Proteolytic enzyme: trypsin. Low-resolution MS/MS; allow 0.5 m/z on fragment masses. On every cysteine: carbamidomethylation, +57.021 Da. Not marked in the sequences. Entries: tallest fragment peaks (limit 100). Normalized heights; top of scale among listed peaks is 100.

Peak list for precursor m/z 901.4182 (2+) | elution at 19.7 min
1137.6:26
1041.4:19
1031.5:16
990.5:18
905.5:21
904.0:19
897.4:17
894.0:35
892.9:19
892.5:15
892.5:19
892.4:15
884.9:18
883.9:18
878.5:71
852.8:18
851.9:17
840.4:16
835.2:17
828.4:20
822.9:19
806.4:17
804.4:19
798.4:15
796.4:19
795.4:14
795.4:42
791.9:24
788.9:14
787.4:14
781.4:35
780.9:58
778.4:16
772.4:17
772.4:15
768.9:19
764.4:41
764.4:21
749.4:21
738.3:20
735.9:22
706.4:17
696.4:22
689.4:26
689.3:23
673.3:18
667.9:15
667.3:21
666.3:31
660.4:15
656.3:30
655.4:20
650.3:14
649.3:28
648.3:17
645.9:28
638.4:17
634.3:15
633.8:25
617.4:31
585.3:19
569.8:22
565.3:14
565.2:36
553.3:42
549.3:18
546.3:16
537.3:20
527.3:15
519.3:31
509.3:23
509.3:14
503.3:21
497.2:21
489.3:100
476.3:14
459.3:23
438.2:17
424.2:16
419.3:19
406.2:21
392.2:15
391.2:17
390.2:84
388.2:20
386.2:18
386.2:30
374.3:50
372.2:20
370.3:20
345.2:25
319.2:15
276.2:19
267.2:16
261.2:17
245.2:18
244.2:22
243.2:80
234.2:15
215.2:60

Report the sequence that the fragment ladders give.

The precursor m/z of 901.4182 at charge 2+ translates to a neutral mass of 1800.822 Da.

y series, read from the C-terminus, beginning at water plus a proton (19.018):
y2 261.2: +242.2 = tentatively E + L/I, or K/Q + N, order unknown
y3 374.3: +113.1 = L/I
y4 489.3: +115.0 = D
y5 617.4: +128.1 = K/Q
y6 764.4: +147.0 = F
y7 878.5: +114.1 = N
From the end of the y ladder to the whole peptide (MH+): 923.3 = unidentified residues

b series from the N-terminal end, starting value H+ (1.007):
b2 243.2: +242.2 = tentatively E + L/I, or K/Q + N, order unknown
b3 390.2: +147.0 = F
b4 537.3: +147.1 = F
b5 666.3: +129.0 = E
b6 795.4: +129.1 = E

Given the precursor mass, the b ion at 795.4 and the y ion at 878.5 break bonds that are 128.9 apart: E

What the steps support is <gap 242.2>FFEEENF(K/Q)DL<gap 242.2>; they leave the rest open. Mass does not tell L from I, so L stands for either.

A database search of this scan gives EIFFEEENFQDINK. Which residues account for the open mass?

242.2 = EI (calculated 242.127)
242.2 = NK (calculated 242.138)
The whole peptide comes to 1800.821 Da, against 1800.822 measured.

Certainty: very strong
Matched peaks: 215.2 a2 | 243.2 b2 | 261.2 y2 | 372.2 b3-H2O | 374.3 y3 | 390.2 b3 | 391.2 b3 M+1 | 489.3 y4 | 509.3 a4 | 519.3 b4-H2O | 537.3 b4 | 617.4 y5 | 638.4 a5 | 648.3 b5-H2O | 666.3 b5 | 764.4 y6 | 795.4 b6 | 878.5 y7 | 892.5 precursor-H2O 2+ | 990.5 y8-NH3